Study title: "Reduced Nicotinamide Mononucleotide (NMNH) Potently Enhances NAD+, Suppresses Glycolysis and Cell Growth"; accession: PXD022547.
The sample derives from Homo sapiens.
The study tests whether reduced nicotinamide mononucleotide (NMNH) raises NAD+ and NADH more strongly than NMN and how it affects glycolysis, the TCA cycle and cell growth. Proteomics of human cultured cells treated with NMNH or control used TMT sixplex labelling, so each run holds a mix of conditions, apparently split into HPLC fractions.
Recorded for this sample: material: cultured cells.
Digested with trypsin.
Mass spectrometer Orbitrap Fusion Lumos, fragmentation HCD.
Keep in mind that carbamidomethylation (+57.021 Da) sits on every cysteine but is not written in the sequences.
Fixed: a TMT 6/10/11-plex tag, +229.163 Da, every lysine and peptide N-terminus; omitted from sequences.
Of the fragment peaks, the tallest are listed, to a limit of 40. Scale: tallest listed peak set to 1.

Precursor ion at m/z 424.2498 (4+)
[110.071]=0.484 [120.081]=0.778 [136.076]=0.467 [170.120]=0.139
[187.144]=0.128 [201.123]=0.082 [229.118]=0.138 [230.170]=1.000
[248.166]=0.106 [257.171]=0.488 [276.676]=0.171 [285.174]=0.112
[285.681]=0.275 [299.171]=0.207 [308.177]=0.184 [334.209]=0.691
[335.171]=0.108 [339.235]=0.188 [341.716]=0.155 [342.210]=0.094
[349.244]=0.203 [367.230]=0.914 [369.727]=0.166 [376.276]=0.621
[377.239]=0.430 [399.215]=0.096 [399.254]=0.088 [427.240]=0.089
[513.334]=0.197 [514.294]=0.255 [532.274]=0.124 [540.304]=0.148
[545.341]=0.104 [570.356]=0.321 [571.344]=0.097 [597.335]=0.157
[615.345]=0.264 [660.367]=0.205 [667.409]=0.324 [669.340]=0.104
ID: HFTILDAPGHK (99%)
PTMs: only the fixed ones
Calculated monoisotopic mass: 1692.9717 Da
Backbone bonds with an ion: 9 of 10
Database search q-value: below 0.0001
Order not shown by the fragments: none
Explained peaks: {"imm. H": 110.071, "imm. F": 120.081, "LD-CO internal": 201.123, "LD internal": 229.118, "whole tag": 230.170, "y(2)++": 257.171, "y(3)++": 285.681, "b(3)-H2O++": 299.171, "b(3)++": 308.177, "y(4)++": 334.209, "a(1)": 339.235, "b(1)": 367.230, "y(5)++": 369.727, "y(1)": 376.276, "y(6)++": 427.240, "y(2)": 513.334, "b(2)": 514.294, "y(3)": 570.356, "b(3)-H2O": 597.335, "b(3)": 615.345, "y(4)": 667.409}